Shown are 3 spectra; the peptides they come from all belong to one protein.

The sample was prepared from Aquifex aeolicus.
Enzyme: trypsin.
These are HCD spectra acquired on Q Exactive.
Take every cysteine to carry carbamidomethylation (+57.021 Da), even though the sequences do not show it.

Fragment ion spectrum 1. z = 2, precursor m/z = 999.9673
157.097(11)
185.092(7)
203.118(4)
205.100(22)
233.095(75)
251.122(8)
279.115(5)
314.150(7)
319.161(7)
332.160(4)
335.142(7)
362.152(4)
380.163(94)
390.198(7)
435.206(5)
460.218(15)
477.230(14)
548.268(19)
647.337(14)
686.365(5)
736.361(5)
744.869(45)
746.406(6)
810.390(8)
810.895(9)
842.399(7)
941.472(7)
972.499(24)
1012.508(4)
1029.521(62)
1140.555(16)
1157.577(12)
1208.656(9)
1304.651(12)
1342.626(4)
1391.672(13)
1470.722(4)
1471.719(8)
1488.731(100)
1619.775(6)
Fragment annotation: 319.161 [y(3) +GDK]; 390.198 [y(4) +A]; 477.230 [y(5) +S]; 548.268 [y(6) +A]; 647.337 [y(7) +V]; 746.406 [y(8) +V]; 972.499 [y(10) +PE]; 1029.521 [y(11) +G]; 1157.577 [y(12) +Q]; 1304.651 [y(13) +F]; 1391.672 [y(14) +S]; 1488.731 [y(15) +P]; 744.869 [y(15)(2+)]; 1619.775 [y(16) +M]; 810.390 [y(16)(2+)]; 233.095 [b(2) +TM]; 380.163 [b(3) +F]; 1140.555 [y(12)-NH3]; 1470.722 [y(15)-H2O]; 1471.719 [y(15)-NH3]; 736.361 [y(15)-NH3(2+)]; 362.152 [b(3)-H2O]; 205.100 [a(2)]; 157.097 [PS-CO internal]; 185.092 [PS internal]; 251.122 [MF-CO internal]; 279.115 [MF internal]; 314.150 [PSF-H2O internal]; 332.160 [PSF internal]; 460.218 [PSFQ internal]; 810.895 [y(16)(2+) iso1]
Sequence: TMFMPSFQGPEVVASAGDK [very high]

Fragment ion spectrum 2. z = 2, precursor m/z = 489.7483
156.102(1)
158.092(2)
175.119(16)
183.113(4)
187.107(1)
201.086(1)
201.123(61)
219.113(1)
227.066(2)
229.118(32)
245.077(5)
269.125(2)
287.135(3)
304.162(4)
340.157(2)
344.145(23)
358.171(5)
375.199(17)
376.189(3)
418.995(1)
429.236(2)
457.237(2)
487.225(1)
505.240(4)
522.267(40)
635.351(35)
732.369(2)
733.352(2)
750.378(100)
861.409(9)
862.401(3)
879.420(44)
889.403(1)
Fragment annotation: 175.119 [y(1) +R]; 304.162 [y(2) +E]; 375.199 [y(3) +A]; 522.267 [y(4) +F]; 635.351 [y(5) +L]; 750.378 [y(6) +D]; 879.420 [y(7) +E]; 229.118 [b(2) +VE]; 344.145 [b(3) +D]; 158.092 [y(1)-NH3]; 287.135 [y(2)-NH3]; 358.171 [y(3)-NH3]; 505.240 [y(4)-NH3]; 732.369 [y(6)-H2O]; 733.352 [y(6)-NH3]; 861.409 [y(7)-H2O]; 862.401 [y(7)-NH3]; 201.123 [a(2)]; 201.086 [AE internal]; 219.113 [FA internal]; 227.066 [ED-H2O internal]; 245.077 [ED internal]; 376.189 [DLF internal]
Sequence: VEDLFAER [very high]

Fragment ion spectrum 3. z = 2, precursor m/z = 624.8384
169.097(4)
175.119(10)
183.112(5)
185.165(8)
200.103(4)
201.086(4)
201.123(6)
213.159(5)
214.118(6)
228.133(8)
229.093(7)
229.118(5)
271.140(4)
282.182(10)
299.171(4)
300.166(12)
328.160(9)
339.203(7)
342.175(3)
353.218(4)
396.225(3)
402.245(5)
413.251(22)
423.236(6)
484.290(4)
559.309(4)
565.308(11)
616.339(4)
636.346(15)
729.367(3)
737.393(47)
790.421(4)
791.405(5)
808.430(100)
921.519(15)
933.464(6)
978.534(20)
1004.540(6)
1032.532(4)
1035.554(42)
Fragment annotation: 175.119 [y(1) +R]; 402.245 [y(3) +NL]; 565.308 [y(4) +Y]; 636.346 [y(5) +A]; 737.393 [y(6) +T]; 808.430 [y(7) +A]; 921.519 [y(8) +I]; 978.534 [y(9) +G]; 1035.554 [y(10) +G]; 214.118 [b(3) +GGV]; 271.140 [b(4) +G]; 328.160 [b(5) +G]; 790.421 [y(7)-H2O]; 791.405 [y(7)-NH3]; 423.236 [b(6)-H2O]; 300.166 [a(5)]; 228.133 [NL internal]; 299.171 [GGIA internal]
Sequence: GGVGGIATAYNLR [very high]

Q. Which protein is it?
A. Sulfide-quinone reductase (sqr, O67931).

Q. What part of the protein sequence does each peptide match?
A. GGVGGIATAYNLR (10-22), VEDLFAER (206-213), TMFMPSFQGPEVVASAGDK (248-266).

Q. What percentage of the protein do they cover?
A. covered=40; length=430 residues; coverage=9%